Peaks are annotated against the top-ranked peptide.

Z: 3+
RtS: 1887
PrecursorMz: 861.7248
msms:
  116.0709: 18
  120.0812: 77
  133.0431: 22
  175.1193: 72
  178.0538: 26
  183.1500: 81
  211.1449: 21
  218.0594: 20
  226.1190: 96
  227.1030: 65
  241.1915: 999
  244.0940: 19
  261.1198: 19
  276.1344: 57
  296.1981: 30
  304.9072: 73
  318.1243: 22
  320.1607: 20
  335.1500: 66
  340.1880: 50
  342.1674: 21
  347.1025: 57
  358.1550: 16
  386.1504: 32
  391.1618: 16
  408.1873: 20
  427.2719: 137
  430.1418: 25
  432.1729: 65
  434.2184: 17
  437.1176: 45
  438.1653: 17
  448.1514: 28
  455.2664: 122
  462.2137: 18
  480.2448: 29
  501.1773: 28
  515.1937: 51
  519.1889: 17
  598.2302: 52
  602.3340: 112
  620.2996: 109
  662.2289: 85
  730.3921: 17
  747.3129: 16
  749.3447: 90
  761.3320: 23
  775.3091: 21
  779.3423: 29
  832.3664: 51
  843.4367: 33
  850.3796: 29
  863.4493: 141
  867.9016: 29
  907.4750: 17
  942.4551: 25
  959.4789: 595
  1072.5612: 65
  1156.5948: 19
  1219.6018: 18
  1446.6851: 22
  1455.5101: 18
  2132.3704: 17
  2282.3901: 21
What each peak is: 175.1193 = y1 +R, 335.1500 = y2 +C[Carbamidomethyl], 434.2184 = y3 +V, 620.2996 = y4 +W, 749.3447 = y5 +E, 959.4789 = y7 +PI, 480.2448 = y7²⁺, 1072.5612 = y8 +I, 1219.6018 = y9 +M[Oxidation], 218.0594 = b2 +C[Carbamidomethyl]G, 347.1025 = b3 +E, 448.1514 = b4 +T, 519.1889 = b5 +A, 779.3423 = b7 +FI, 850.3796 = b8 +A, 318.1243 = y2-NH3, 942.4551 = y7-NH3, 430.1418 = b4-H2O, 501.1773 = b5-H2O, 761.3320 = b7-H2O, 832.3664 = b8-H2O, 133.0431 = a1, 320.1607 = internal-TAF, 340.1880 = internal-PIE, 386.1504 = internal-PQC[Carbamidomethyl], 437.1176 = internal-C[Carbamidomethyl]EM[Oxidation], 515.1937 = internal-PQC[Carbamidomethyl]E, 662.2289 = internal-PQC[Carbamidomethyl]EM[Oxidation], 775.3091 = internal-PQC[Carbamidomethyl]EM[Oxidation]I, 120.0812 = imm. F
Best match: C[Carbamidomethyl]GETAFIAPQC[Carbamidomethyl]EM[Oxidation]IPIEWVC[Carbamidomethyl]R (confidence 99%)
Formula: C111H171N29O34S4 | Calculated mass: 2582.1426 Da | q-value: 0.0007 | Source protein: Bifunctional phosphoribosylaminoimidazole carboxylase/phosphoribosylaminoimidazole succinocarboxamide synthetase (PAICS, P22234) | Residues: 81-101 | Protein's organism: Homo sapiens | Measured neutral mass: 2582.153 Da

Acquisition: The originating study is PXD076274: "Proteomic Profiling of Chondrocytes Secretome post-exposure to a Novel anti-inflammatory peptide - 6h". Sample organism: Homo sapiens. Recorded for this sample: strain: SW1353. Proteins were subjected to digestion with trypsin. Mass spectrometer: Q Exactive HF.